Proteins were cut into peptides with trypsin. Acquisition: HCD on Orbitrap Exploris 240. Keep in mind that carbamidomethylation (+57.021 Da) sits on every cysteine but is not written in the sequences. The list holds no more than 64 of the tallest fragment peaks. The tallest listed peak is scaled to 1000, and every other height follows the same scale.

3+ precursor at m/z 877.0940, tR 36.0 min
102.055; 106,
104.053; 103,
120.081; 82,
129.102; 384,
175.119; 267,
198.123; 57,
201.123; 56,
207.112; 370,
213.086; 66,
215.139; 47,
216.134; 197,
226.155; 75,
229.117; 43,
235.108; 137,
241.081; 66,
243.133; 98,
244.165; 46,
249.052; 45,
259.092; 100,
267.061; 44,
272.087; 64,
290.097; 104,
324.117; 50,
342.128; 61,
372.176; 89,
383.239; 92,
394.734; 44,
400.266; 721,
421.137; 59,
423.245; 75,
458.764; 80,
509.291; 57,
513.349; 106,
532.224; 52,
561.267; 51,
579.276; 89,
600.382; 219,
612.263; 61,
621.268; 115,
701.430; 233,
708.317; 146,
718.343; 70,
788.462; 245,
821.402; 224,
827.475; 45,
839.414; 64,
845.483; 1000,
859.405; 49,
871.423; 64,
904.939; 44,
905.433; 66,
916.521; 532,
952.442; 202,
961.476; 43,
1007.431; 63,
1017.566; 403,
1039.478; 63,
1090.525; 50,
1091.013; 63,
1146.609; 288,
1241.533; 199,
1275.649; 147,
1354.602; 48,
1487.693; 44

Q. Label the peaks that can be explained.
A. 175.119 [y1 +R]; 400.266 [y3 +PK]; 513.349 [y4 +I]; 600.382 [y5 +S]; 701.430 [y6 +T]; 788.462 [y7 +S]; 394.734 [y7²⁺]; 845.483 [y8 +G]; 423.245 [y8²⁺]; 916.521 [y9 +A]; 458.764 [y9²⁺]; 1017.566 [y10 +T]; 509.291 [y10²⁺]; 1146.609 [y11 +E]; 1275.649 [y12 +E]; 839.414 [y16²⁺]; 904.939 [y17²⁺ +M]; 961.476 [y18²⁺ +L]; 1090.525 [y20²⁺ +EE]; 235.108 [b2 +SF]; 579.276 [b5 +SKE]; 708.317 [b6 +E]; 821.402 [b7 +L]; 952.442 [b8 +M]; 1039.478 [b9 +S]; 1241.533 [b11 +SD]; 621.268 [b11²⁺]; 383.239 [y3-NH3]; 827.475 [y8-H2O]; 561.267 [b5-H2O]; 612.263 [b11-H2O²⁺]; 207.112 [a2]; 871.423 [precursor-NH3³⁺]; 198.123 [internal SK-H2O]; 201.123 [internal SI]; 215.139 [internal EL-CO]; 216.134 [internal SK]; 226.155 [internal PK]; 229.117 [internal DL]; 241.081 [internal EE-H2O]; 243.133 [internal EL]; 259.092 [internal EE]; 272.087 [internal SSD-H2O]; 290.097 [internal SSD]; 372.176 [internal EEL]; 421.137 [internal MSSD]; 102.055 [immonium E]; 104.053 [immonium M]; 120.081 [immonium F]; 905.433 [y17²⁺+i]

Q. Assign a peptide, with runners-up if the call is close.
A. SFSKEELMSSDLEETAGSTSIPKR [confident]

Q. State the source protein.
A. Nucleolar protein 56 (NOP56, O00567), residues 511 to 534.

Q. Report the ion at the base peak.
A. m/z: 845.483 | Ion: y8 | Description: the last 8 residues (GSTSIPKR), charge 1+